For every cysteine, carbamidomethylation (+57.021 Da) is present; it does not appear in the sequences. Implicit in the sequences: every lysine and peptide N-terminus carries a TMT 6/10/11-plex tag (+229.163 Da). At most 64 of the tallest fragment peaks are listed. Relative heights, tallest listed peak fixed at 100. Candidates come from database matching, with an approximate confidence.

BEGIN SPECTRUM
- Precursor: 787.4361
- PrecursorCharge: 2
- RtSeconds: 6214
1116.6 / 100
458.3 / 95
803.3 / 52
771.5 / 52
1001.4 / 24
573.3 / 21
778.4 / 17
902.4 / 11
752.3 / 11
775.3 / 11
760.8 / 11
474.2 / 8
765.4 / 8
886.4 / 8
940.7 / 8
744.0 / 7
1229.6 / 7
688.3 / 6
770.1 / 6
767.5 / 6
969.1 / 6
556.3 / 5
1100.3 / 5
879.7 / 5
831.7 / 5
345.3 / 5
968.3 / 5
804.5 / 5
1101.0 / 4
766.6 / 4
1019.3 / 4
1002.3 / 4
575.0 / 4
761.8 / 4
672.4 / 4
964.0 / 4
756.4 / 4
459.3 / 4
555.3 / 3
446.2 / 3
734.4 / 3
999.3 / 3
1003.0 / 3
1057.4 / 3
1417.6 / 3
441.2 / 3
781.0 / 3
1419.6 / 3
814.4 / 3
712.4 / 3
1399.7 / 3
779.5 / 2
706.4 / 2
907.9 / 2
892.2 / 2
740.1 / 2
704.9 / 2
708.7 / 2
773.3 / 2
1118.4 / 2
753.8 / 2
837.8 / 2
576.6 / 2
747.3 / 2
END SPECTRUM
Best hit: DETLDVVN(+0.98)GLLR
Probability correct: 0.99
Monoisotopic mass: 1572.8562 Da
Precursor mass error: +0.9 ppm
Explained intensity: 73%
Bond coverage: 8 of 11
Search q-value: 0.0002
Source protein: 7-methylguanosine phosphate-specific 5'-nucleotidase (Nt5c3b, Q3UFY7)
Residues the ladder does not order: T3-L4, G9-L11
Matched peaks: 345.3 b1; 441.2 y4-NH3; 446.2 a2; 458.3 y4; 459.3 y4 13C; 474.2 b2; 555.3 y5-H2O; 556.3 y5-NH3; 573.3 y5; 672.4 y6; 688.3 b4; 771.5 y7; 775.3 a5; 778.4 parent-H2O++; 803.3 b5; 804.5 b5 13C; 886.4 y8; 902.4 b6; 1001.4 b7; 1002.3 b7 13C; 1116.6 b8; 1229.6 y11; 1399.7 b11

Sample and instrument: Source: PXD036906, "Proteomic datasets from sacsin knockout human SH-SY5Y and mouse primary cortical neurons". The sample derives from Mus musculus. Protein cleavage by trypsin. Tandem mass spectra were obtained by CID. Fragment masses are of low resolution, good to about 0.5 m/z.